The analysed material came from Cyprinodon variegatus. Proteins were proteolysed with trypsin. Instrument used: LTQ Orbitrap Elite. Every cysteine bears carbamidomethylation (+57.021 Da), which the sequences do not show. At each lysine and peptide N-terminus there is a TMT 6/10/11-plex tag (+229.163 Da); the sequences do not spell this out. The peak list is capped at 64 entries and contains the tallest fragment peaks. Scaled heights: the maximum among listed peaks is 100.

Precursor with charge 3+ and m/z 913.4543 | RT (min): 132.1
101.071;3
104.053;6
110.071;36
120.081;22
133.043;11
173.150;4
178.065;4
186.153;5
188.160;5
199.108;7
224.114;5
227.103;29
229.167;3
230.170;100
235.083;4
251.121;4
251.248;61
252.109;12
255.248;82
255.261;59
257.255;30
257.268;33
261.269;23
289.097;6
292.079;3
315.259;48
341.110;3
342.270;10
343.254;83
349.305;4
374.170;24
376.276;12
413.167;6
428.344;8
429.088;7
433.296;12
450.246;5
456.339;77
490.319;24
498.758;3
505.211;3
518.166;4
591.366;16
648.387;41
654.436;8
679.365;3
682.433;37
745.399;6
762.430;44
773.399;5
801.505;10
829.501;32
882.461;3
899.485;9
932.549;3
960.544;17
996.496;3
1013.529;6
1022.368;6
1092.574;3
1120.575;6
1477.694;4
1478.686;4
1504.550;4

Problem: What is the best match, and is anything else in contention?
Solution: IIPEFMCQGGDFTNHNGTGGK
Estimated confidence: 0.99

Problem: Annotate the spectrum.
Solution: 101.071 -> imm(Q); 104.053 -> imm(M); 110.071 -> imm(H); 120.081 -> imm(F); 133.043 -> imm(C(cam)); 199.108 -> int. PE-CO; 224.114 -> int. NH-CO; 227.103 -> int. PE; 230.170 -> cleaved tag; 252.109 -> int. NH; 289.097 -> int. CQ; 292.079 -> int. MC; 315.259 -> a1; 343.254 -> b1; 374.170 -> int. PEF; 376.276 -> y1; 428.344 -> a2; 433.296 -> y2; 450.246 -> y7^2; 456.339 -> b2; 490.319 -> y3; 498.758 -> y8-NH3^2; 505.211 -> int. PEFM; 591.366 -> y4; 648.387 -> y5; 654.436 -> a4; 682.433 -> b4; 745.399 -> y6-NH3; 762.430 -> y6; 801.505 -> a5; 829.501 -> b5; 882.461 -> y7-NH3; 899.485 -> y7; 932.549 -> a6; 960.544 -> b6; 996.496 -> y8-NH3; 1013.529 -> y8; 1092.574 -> a7; 1120.575 -> b7; 1477.694 -> b11; 1478.686 -> b11 M+1

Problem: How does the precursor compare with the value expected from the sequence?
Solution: The m/z calculates to 913.4525, so the error is +1.9 ppm.

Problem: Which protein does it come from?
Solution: Peptidyl-prolyl cis-trans isomerase (A0A3Q2CMC8), residues 56 to 76 (not unique: other genes encoding it, 1).